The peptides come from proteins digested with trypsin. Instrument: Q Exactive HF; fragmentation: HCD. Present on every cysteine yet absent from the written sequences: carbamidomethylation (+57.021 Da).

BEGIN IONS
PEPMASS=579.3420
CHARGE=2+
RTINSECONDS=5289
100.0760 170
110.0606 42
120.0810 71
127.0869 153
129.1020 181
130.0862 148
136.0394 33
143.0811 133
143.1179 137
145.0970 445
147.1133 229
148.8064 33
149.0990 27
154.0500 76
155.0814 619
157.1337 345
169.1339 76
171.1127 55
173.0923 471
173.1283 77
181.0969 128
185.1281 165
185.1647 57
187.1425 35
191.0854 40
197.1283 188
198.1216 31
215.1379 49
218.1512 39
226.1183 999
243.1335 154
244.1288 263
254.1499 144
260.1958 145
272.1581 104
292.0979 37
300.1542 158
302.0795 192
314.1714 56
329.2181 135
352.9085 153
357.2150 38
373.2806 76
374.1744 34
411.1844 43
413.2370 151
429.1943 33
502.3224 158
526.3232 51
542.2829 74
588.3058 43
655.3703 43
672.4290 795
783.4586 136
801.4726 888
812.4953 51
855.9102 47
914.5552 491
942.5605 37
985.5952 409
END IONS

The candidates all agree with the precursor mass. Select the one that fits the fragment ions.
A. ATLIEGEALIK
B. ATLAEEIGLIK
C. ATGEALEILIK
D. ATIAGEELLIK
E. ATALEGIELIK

ATALEGIELIK, choice E. Totals of matched b and y ions: 5 for A, 8 for B, 5 for C, 7 for D and 11 for E.

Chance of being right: 99%
Fragment matches:
  147.1133 y1
  260.1958 y2
  373.2806 y3
  502.3224 y4
  672.4290 y6
  801.4726 y7
  914.5552 y8
  985.5952 y9
  173.0923 b2
  244.1288 b3
  357.2150 b4
  129.1020 y1-H2O
  130.0862 y1-NH3
  783.4586 y7-H2O
  155.0814 b2-H2O
  226.1183 b3-H2O
  145.0970 a2
  329.2181 a4
  143.1179 internal GI-CO
  157.1337 internal AL-CO
  171.1127 internal GI
  185.1281 internal AL
  215.1379 internal LE-CO
  243.1335 internal LE
  300.1542 internal LEG
  314.1714 internal ALE
  413.2370 internal LEGI